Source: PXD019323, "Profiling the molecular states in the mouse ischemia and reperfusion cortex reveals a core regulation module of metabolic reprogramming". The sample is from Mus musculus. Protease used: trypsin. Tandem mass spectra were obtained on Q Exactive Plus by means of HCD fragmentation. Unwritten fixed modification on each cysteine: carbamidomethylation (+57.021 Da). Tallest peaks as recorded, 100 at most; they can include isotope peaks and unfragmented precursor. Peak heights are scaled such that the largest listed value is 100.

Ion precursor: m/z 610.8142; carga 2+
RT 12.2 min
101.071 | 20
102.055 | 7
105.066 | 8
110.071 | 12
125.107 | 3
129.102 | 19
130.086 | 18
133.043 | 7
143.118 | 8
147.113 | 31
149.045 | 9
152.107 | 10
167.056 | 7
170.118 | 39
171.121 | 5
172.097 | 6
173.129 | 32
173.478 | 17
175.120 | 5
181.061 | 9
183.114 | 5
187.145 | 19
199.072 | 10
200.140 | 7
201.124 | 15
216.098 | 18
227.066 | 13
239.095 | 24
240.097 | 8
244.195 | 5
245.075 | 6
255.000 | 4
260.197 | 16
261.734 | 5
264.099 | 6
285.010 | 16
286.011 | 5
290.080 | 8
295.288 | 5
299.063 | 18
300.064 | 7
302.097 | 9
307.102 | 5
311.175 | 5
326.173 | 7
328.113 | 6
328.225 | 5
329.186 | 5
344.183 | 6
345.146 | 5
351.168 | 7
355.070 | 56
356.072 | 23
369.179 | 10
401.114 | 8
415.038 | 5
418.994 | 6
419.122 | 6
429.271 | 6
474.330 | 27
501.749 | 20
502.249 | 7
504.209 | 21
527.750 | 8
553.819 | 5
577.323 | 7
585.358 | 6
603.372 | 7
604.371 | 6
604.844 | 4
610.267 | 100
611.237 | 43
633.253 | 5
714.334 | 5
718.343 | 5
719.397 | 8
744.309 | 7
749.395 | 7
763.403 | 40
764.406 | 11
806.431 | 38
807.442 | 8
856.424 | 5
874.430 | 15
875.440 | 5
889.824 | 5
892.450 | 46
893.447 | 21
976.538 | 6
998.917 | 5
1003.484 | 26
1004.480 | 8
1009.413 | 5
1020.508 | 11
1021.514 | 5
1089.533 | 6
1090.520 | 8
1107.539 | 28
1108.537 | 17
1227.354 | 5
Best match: LSQECEK[hydroxyisobutyryl]LK
Probability correct: 90%
PTMs: hydroxyisobutyrylation on K7
Elemental formula: C51H89N13O19S
Calculated mass: 1219.6118 Da
Intensity explained: 41%
Bonds covered: 8 of 8
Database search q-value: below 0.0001
Species: Mus musculus
Observed mass: 1219.614 Da
Order not shown by the fragments: none
Ion assignments: y1 (147.113) | y2 (260.197) | y3 (474.330) | y4 (603.372) | y5 (763.403) | y6 (892.450) | y7 (1020.508) | y8 (1107.539) | b2 (201.124) | b3 (329.186) | y1-H2O (129.102) | y1-NH3 (130.086) | y4-H2O (585.358) | y6-H2O (874.430) | y7-NH3 (1003.484) | y7-H2O++ (501.749) | y8-H2O (1089.533) | y8-NH3 (1090.520) | b2-H2O (183.114) | b3-H2O (311.175) | a2 (173.129) | int. ECE-H2O (401.114) | int. ECE (419.122) | int. CEK[hydroxyisobutyryl] (504.209) | int. ECEK[hydroxyisobutyryl] (633.253) | Q immonium (101.071) | E immonium (102.055) | C(cam) immonium (133.043) | y7-H2O++ 13C (502.249) | y5 13C (764.406) | y6-H2O 13C (875.440) | y6 13C (893.447) | y7-NH3 13C (1004.480) | y7 13C (1021.514) | y8 13C (1108.537)